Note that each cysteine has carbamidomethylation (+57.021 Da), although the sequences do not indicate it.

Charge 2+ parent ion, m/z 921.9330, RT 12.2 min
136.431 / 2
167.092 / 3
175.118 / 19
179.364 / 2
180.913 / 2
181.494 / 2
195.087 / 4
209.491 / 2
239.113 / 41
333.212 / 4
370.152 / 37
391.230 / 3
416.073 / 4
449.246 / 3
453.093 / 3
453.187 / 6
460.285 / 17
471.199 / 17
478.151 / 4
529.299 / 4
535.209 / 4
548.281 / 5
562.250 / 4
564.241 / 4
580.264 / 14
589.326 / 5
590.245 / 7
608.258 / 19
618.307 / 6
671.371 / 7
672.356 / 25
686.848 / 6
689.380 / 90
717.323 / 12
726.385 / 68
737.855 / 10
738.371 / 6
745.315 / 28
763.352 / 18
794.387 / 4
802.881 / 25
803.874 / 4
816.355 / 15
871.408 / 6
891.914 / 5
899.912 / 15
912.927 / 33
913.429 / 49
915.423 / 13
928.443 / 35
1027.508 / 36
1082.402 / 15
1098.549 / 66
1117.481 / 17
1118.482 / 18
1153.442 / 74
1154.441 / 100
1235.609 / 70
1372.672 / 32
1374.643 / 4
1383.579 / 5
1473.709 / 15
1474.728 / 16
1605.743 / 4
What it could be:
* THMTHHAVSDHEATLR [almost certain, 99%]
Modified residues: none
Elemental formula: C76H119N27O25S
Monoisotopic mass: 1841.8591 Da
Precursor error: -4.2 ppm
Annotation:
175.118 → y1
239.113 → b2
370.152 → b3
453.187 → b4-H2O
460.285 → y4
471.199 → b4
580.264 → a5
589.326 → y5
590.245 → b5-H2O
608.258 → b5
618.307 → y11(2+)
717.323 → a6
726.385 → y6
745.315 → b6
802.881 → y14(2+)
816.355 → b7
871.408 → y15(2+)
912.927 → precursor-H2O(2+)
913.429 → precursor-H2O(2+)+i
915.423 → b8
928.443 → y8
1027.508 → y9
1098.549 → y10
1117.481 → b10
1118.482 → b10+i
1235.609 → y11
1372.672 → y12
1383.579 → b12
1473.709 → y13

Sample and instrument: The sample was prepared from Homo sapiens. Peptides were fragmented with HCD.